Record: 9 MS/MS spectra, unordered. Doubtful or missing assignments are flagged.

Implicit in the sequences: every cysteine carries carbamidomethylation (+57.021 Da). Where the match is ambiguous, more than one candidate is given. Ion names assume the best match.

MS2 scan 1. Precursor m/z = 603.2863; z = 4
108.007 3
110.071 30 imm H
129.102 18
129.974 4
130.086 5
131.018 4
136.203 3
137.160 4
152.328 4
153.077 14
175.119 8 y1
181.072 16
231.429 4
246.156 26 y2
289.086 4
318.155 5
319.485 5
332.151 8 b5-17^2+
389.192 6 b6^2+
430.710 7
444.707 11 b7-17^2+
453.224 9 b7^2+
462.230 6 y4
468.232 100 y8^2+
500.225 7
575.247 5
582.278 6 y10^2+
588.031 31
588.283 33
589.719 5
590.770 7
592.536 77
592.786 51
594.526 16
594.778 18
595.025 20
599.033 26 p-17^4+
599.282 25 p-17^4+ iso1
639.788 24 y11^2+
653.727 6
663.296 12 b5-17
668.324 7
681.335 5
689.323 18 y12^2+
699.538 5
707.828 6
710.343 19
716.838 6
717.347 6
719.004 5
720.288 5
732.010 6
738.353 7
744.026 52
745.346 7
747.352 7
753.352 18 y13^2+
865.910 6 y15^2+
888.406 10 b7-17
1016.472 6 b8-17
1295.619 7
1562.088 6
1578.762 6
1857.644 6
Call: [+42.0106]-HTN[+0.9840]RQPQQVN[+0.9840]NNSRETSEAR (prob. 50%); [+42.0106]-HTN[+0.9840]RQPQQVNNN[+0.9840]SRETSEAR (prob. 20%); [+42.0106]-HTNRQ[+0.9840]PQQVN[+0.9840]NNSRETSEAR (prob. 5%)
Too few site-determining ions to place the modification firmly.

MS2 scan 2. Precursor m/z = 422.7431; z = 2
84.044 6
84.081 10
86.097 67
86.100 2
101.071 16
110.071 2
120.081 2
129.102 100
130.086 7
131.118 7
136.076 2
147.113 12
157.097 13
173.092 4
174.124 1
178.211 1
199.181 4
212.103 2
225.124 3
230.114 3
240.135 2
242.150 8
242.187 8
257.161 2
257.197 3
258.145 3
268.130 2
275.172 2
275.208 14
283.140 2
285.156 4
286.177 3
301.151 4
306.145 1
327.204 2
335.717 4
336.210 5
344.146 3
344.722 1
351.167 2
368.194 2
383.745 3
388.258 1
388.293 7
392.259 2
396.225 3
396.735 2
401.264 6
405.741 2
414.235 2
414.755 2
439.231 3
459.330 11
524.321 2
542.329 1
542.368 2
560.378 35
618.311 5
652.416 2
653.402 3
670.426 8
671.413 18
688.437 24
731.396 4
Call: not identified

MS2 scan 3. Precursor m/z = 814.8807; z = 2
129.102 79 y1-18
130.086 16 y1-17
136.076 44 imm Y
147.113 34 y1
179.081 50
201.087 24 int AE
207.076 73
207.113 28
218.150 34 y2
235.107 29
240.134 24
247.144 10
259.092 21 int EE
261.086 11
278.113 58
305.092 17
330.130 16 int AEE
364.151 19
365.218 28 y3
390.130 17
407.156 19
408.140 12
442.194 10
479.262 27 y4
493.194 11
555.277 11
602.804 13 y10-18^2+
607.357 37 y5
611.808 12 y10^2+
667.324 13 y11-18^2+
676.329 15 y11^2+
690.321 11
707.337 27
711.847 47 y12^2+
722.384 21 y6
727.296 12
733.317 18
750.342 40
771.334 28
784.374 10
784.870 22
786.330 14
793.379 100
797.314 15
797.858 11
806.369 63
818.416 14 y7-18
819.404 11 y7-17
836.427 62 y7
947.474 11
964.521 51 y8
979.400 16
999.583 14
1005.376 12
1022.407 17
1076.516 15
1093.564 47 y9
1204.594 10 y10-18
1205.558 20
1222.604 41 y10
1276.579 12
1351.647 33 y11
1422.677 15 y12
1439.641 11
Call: [+42.0106]-YAEEEKNDKNFAK via the M+1 peak (prob. 99%)

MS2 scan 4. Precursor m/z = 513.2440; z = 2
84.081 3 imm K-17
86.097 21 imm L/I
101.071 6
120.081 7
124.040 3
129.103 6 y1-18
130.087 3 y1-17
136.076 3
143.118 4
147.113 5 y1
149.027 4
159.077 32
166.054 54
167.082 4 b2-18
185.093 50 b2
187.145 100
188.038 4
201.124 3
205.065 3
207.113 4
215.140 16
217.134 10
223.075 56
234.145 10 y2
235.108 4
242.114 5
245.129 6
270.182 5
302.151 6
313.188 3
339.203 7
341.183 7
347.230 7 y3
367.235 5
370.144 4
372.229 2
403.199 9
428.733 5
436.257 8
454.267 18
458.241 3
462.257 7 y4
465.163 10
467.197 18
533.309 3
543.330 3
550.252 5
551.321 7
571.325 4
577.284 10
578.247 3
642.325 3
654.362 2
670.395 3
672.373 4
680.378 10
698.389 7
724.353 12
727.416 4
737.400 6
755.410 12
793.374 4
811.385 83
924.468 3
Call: PSVIS[+79.9663]N[+0.9840]LSK (prob. 50%); PS[+79.9663]VISN[+0.9840]LSK (prob. 40%)
Too few site-determining ions to place the modification firmly.

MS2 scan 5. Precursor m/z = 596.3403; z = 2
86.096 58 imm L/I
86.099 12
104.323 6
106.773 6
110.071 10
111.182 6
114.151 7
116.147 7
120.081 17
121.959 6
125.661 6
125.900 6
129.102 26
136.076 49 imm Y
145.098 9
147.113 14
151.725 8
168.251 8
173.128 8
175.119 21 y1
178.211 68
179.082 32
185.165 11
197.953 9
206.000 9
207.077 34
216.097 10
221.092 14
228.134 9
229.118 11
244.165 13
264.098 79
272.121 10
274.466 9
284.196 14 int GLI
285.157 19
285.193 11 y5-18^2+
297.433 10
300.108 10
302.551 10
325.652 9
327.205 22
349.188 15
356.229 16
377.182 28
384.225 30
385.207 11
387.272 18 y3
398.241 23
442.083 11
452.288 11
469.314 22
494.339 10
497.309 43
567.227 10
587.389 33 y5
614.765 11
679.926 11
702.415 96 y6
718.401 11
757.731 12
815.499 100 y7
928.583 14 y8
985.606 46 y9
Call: [+42.0106]-YGLIDSILVR via the M+1 peak (prob. 90%)

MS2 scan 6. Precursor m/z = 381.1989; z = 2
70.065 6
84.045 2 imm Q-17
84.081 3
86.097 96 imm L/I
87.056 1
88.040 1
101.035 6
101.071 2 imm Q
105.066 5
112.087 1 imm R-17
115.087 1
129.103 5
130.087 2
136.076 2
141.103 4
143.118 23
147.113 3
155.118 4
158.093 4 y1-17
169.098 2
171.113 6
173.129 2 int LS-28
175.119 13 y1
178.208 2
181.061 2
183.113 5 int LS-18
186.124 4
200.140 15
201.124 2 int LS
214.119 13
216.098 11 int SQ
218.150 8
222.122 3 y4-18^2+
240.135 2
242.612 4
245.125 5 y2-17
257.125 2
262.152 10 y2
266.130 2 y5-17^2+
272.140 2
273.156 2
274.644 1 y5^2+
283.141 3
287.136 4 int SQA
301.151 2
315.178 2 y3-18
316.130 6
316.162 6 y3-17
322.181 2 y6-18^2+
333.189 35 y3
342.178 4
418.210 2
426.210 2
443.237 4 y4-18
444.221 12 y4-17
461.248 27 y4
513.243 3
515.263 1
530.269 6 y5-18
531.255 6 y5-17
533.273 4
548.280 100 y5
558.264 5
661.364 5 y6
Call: [+42.0106]-GLSQASR via the M+1 peak (prob. 90%)

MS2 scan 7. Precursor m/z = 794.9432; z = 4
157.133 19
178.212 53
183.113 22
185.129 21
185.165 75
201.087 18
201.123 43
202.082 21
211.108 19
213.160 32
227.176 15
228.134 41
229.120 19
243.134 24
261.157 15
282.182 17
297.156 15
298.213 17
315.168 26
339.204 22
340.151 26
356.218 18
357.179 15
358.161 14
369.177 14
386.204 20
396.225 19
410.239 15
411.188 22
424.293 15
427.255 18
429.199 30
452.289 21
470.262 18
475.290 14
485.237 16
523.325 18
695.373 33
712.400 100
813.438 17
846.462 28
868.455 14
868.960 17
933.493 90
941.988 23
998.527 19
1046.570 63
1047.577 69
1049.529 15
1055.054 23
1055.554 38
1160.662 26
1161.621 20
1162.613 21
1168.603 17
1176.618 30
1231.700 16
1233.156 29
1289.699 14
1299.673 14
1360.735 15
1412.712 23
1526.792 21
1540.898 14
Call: unassigned

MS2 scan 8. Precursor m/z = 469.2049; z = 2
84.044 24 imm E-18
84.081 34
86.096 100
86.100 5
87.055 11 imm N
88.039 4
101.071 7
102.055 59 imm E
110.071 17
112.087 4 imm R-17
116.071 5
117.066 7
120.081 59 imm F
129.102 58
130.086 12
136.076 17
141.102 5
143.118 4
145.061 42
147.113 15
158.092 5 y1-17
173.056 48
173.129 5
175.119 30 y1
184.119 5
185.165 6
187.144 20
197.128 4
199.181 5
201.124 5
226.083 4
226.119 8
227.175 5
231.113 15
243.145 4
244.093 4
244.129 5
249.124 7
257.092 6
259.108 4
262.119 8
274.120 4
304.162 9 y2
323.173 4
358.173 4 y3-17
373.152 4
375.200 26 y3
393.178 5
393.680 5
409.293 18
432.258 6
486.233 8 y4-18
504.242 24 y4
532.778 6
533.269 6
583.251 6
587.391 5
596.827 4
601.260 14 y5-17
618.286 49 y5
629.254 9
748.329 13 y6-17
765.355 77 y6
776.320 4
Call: [+42.0106]-EFNEAER via the M+1 peak (prob. 90%)

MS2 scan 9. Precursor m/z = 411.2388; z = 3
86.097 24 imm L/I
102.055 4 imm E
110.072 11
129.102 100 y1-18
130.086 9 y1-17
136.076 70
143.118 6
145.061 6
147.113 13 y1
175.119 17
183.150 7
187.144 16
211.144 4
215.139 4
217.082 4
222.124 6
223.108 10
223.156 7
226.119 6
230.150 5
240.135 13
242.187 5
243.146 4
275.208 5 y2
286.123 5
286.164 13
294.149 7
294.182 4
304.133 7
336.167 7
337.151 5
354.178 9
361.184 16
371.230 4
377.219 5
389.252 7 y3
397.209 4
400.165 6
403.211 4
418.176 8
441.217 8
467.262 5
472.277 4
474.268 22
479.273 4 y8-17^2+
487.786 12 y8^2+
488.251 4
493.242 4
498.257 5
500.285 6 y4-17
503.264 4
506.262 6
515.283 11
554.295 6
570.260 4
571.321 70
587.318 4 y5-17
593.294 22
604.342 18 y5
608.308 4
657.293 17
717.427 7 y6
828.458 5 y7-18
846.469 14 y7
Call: [+42.0106]-TLKEISQNKK via the M+1 peak (prob. 90%)

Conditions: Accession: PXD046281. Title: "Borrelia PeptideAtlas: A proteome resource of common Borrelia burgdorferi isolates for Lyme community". Species of origin: Borreliella burgdorferi. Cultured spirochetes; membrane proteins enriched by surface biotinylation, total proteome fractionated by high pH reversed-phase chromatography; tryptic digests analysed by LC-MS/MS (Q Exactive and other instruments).